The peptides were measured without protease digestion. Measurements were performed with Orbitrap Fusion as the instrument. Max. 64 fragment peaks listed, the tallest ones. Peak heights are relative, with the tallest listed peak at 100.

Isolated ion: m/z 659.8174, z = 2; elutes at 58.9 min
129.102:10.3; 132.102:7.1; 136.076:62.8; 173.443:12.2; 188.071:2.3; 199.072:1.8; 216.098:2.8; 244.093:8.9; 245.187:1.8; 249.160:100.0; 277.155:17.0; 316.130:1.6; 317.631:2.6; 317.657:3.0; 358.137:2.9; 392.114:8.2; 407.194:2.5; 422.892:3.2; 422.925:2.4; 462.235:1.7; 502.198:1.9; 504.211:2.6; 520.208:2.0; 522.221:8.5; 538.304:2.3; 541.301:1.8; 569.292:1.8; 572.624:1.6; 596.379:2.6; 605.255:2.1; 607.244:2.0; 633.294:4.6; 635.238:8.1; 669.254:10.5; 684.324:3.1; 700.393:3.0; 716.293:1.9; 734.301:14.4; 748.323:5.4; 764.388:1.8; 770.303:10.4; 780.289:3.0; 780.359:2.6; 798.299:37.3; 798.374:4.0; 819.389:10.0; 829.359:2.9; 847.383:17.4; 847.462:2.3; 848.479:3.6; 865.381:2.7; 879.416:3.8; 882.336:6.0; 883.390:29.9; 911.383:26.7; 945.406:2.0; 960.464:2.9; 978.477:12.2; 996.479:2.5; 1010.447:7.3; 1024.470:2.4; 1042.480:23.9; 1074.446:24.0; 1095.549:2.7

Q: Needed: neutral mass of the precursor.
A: 1317.620 Da, calculated as (m/z − 1.00728) × 2.

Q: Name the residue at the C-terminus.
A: The residue is leucine or isoleucine (L/I).

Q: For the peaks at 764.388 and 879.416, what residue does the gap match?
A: The match is aspartate (D): gap 115.028, residue mass 115.027.

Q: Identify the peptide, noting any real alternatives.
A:
- YIYDKDM[Oxidation]EII (99%)

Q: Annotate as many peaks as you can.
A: 132.102 is y1+, 136.076 is imm. Y, 245.187 is y2+, 249.160 is a2+, 277.155 is b2+, 392.114 is int(DM[Oxidation]E), 407.194 is int(YDK), 520.208 is int(KDM[Oxidation]E), 522.221 is int(YDKD), 700.393 is y6-CH4SO+, 764.388 is y6+, 780.359 is b6-H2O+, 798.374 is b6+, 879.416 is y7+, 945.406 is b7+, 978.477 is y8-CH4SO+, 1010.447 is b8-CH4SO+, 1024.470 is y8-H2O+, 1042.480 is y8+, 1074.446 is b8+